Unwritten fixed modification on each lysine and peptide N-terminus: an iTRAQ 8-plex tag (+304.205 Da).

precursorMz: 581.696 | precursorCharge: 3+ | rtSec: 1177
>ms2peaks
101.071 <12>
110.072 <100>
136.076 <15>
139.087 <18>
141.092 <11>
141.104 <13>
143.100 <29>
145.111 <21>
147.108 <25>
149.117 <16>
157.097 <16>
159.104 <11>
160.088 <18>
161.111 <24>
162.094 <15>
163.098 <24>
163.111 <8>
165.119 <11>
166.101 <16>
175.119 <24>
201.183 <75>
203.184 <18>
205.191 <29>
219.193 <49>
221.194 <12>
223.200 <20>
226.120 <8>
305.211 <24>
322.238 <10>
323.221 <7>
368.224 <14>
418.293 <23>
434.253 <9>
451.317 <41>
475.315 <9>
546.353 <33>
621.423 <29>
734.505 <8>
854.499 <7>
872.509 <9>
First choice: LGAPQTHIGLK - fairly high, 85% / LGAPQTHLGLK - very low, 15%
Molecular formula: C65[13C]14H135N21[15N]2O20; Calculated mass: 1742.0664 Da; Share of listed intensity explained: 35%; Measured neutral mass: 1742.066 Da
Fragment matches for the leading candidate:
110.072	imm(H)
451.317	y1+
546.353	b3+
621.423	y3+
305.211	cleaved tag
418.293	b1+
101.071	imm(Q)
872.509	b6+
475.315	b2+
734.505	y4+
226.120	int GAP
854.499	b6-H2O+

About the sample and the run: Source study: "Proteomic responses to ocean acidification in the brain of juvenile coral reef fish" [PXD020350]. Source organism: Acanthochromis polyacanthus. Whole brain proteins from AllPrep flow-through, acetone precipitated, urea lysis, trypsin digestion, Sep-Pak desalting, iTRAQ 8-plex labelling of pooled samples, SCX fractionation into 15 fractions, nanoLC-MS/MS on Q Exactive HF, positive mode, top-10 HCD, three technical replicates. The sample: material: whole brain; time: juvenile, 5 weeks old; extract: protein, tryptic peptides, SCX fractionated; mixed channels: control and elevated CO2 (short-term, long-term, inter-generational) for sensitive and tolerant parental phenotypes. Digestion: trypsin. Note that the instrument was Q Exactive HF.